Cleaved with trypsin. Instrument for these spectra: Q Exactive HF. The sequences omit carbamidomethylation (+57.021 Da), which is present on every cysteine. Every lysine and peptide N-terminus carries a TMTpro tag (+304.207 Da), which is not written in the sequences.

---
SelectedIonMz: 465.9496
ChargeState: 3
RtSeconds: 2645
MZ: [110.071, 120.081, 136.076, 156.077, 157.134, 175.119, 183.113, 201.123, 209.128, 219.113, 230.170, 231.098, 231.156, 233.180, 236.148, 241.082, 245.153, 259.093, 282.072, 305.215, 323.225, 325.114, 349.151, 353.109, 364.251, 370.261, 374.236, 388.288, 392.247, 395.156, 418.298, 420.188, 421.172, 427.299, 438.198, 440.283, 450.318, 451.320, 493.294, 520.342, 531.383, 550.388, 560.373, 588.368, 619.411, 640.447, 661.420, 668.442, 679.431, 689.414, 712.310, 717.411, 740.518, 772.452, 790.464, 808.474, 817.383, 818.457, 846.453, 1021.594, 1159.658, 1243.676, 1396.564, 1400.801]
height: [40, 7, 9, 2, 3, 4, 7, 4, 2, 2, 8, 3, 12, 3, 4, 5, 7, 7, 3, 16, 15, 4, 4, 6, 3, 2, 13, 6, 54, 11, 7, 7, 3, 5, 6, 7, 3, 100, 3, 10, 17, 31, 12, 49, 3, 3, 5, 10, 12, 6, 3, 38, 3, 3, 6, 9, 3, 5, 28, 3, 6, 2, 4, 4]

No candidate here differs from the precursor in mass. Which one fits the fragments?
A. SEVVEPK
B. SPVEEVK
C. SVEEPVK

Selected: B, SPVEEVK. Matched b and y fragment ions: 2 for A, 8 for B and 4 for C.

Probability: 0.99
Assigned peaks:
231.098	internal-EE-CO
241.082	internal-EE-H2O
259.093	internal-EE
305.215	intact tag
364.251	a1
392.247	b1
451.320	y1
550.388	y2
560.373	a3
588.368	b3
661.420	y3-H2O
679.431	y3
689.414	a4
717.411	b4
790.464	y4-H2O
808.474	y4
818.457	a5
846.453	b5